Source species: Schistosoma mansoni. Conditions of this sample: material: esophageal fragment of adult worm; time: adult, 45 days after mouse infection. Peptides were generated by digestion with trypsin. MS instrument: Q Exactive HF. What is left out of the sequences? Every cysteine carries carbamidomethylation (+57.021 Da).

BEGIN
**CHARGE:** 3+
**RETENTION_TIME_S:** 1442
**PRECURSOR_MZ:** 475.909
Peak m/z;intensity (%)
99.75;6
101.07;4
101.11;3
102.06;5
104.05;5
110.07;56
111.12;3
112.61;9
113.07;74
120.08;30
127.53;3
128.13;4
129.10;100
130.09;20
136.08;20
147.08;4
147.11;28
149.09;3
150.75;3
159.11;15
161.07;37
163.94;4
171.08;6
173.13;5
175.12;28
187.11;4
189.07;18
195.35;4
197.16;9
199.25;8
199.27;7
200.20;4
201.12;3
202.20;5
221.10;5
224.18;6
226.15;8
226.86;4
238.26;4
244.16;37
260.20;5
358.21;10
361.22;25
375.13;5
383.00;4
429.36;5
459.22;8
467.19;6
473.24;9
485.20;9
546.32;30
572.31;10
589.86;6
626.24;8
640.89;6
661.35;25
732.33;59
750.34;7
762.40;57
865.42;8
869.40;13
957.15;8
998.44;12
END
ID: KLSVEHCVDNPK
Estimated confidence: near certain
Chemical formula: C60H100N18O20S; Backbone bonds with an ion: 8 of 11; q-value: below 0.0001; Protein: Putative signal recognition particle 19 kD protein (G4VIQ2); Position in protein: 40-51; Taxon: Schistosoma mansoni
What each peak is:
a(1)	101.11
imm. E	102.06
imm. H	110.07
y(1)-H2O	129.10
y(1)-NH3	130.09
y(1)	147.11
b(2)-H2O	224.18
y(2)-H2O	226.15
y(2)	244.16
y(3)	358.21
internal CVD	375.13
y(4)	473.24
y(5)	572.31
y(6)	732.33
y(7)	869.40
y(8)	998.44